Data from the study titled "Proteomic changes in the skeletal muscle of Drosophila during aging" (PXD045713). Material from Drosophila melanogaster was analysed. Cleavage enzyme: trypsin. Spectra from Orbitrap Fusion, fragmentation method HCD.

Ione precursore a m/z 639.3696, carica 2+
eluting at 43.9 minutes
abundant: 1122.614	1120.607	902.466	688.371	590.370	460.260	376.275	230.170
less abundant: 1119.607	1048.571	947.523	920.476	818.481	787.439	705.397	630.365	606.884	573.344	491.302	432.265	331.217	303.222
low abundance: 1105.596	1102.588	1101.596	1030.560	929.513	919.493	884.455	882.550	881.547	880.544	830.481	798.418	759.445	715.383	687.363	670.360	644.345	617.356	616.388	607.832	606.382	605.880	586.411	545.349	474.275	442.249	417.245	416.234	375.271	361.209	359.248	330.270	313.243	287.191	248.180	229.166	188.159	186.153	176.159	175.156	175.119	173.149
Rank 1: [TMT6plex]-TELDVDK[TMT6plex]
Probability: 99%
Other candidates: none in contention
Theoretical neutral mass: 1276.7280 Da | Error: -2.6 ppm | Cleavages seen: 6 of 6 | Protein's organism: Drosophila melanogaster | Observed mass: 1276.725 Da | Order not shown by the fragments: none
Interpreted peaks:
376.275	y1
230.170	whole tag
688.371	b4
902.466	b6
590.370	y3
460.260	b2
331.217	b1
705.397	y4
491.302	y2
818.481	y5
573.344	b3
947.523	y6
787.439	b5
630.365	precursor-H2O^2
303.222	a1
432.265	a2
545.349	a3
929.513	y6-H2O
670.360	b4-H2O
442.249	b2-H2O
884.455	b6-H2O
759.445	a5
359.248	y1-NH3